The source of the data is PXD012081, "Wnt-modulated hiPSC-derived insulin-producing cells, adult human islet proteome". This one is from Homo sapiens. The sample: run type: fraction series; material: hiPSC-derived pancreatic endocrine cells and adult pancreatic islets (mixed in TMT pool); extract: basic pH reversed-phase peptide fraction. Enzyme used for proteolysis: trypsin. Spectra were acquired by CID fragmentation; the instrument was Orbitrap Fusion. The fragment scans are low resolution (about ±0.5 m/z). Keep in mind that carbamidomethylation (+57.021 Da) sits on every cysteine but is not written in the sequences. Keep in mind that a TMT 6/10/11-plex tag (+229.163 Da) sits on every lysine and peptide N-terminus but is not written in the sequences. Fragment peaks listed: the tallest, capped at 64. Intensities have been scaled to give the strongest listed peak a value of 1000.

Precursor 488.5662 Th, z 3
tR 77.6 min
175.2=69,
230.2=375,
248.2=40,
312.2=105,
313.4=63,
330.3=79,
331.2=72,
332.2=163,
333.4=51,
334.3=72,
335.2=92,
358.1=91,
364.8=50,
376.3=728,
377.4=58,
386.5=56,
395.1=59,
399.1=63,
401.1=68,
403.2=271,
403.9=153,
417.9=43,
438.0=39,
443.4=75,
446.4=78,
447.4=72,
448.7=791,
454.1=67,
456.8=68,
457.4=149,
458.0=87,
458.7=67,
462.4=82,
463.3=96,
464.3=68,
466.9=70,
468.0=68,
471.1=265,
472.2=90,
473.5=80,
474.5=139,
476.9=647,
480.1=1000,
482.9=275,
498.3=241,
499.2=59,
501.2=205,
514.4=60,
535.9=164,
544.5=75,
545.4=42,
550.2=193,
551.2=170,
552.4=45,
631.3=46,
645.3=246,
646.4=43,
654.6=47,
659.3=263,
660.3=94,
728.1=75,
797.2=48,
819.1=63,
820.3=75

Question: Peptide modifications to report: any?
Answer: Negative.

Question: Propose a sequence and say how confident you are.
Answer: QWDCFWHR
Est. probability: 0.99
Runners-up: n/a

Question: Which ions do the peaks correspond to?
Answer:
  175.2 y1
  312.2 y2
  358.1 b1
  403.2 y5^2+
  482.9 precursor-H2O^3+
  498.3 y3
  499.2 y3 iso1
  631.3 a3
  645.3 y4 or b7^2+
  659.3 b3
  660.3 b3 iso1